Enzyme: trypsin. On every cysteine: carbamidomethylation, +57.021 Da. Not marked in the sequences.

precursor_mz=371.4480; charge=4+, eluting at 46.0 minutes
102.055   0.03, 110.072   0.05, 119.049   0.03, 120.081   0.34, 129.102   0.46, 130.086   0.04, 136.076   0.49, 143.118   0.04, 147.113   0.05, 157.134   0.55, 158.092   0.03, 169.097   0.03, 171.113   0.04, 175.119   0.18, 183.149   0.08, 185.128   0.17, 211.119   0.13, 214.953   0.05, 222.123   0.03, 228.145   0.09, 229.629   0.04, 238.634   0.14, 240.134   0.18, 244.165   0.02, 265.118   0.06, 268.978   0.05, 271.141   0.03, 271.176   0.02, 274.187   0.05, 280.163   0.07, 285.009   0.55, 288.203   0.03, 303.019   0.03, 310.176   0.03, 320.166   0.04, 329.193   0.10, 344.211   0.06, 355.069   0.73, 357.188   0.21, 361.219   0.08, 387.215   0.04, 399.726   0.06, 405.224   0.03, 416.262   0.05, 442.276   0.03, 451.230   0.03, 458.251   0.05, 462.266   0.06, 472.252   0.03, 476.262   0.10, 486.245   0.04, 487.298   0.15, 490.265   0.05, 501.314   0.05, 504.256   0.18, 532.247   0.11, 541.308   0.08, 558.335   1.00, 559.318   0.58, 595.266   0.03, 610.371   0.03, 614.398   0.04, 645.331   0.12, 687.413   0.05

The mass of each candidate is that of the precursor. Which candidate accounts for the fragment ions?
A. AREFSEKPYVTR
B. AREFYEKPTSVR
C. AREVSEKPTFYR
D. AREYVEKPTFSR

Selected: B, AREFYEKPTSVR.

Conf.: confident
Ions assigned: {"102.06": "imm. E", "120.08": "imm. F", "136.08": "imm. Y", "158.09": "y1-NH3", "175.12": "y1", "211.12": "b2-NH3", "228.15": "b2", "274.19": "y2", "280.16": "y5 2+", "329.19": "a3", "344.21": "y6 2+", "357.19": "b3", "361.22": "y3", "399.73": "y7-H2O 2+", "462.27": "y4", "476.26": "a4", "486.25": "b4-H2O", "490.27": "y8 2+", "504.26": "b4", "541.31": "y5-H2O", "559.32": "y5", "687.41": "y6"}